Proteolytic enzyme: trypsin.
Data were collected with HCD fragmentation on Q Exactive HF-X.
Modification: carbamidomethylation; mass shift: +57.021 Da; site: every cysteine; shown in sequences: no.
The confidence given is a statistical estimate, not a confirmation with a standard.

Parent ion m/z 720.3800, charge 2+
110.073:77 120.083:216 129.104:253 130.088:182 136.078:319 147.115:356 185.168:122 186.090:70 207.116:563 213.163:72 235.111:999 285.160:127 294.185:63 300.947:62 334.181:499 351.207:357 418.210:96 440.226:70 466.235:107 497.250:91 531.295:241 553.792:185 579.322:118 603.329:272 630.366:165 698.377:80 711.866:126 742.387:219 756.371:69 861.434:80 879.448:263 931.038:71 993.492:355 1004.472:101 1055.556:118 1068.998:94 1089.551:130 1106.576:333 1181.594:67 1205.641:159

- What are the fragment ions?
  [(110.073, "Imm-H"), (120.083, "Imm-F"), (129.104, "y1-H2O"), (130.088, "y1-NH3"), (136.078, "Imm-Y"), (147.115, "y1"), (185.168, "int. VL-CO"), (207.116, "a2"), (213.163, "int. VL"), (235.111, "b2"), (294.185, "y2"), (334.181, "b3"), (351.207, "y3"), (440.226, "y7²⁺"), (466.235, "y4"), (497.250, "y8²⁺"), (553.792, "y9²⁺"), (579.322, "y5"), (603.329, "y10²⁺"), (698.377, "b6"), (711.866, "precursor-NH3²⁺"), (742.387, "y6"), (861.434, "b7"), (879.448, "y7"), (993.492, "y8"), (1089.551, "b9"), (1106.576, "y9"), (1205.641, "y10")]

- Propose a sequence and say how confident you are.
  AYVLNHYLDGFK [very high]

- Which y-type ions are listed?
  y1, y2, y3, y4, y5, y6, y7, y8, y9 and y10.

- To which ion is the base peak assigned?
  The m/z 235.111 peak is b2, meaning the first 2 residues (AY), charge 1+.

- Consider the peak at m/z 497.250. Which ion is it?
  The signal at m/z 497.250 is annotated y8²⁺: the last 8 residues (NHYLDGFK), charge 2+.

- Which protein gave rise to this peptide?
  Oligopeptidase F (pepF, A0AAW8RD62, Carnobacterium divergens), residues 445 to 456; number of other genes with the same peptide: 1.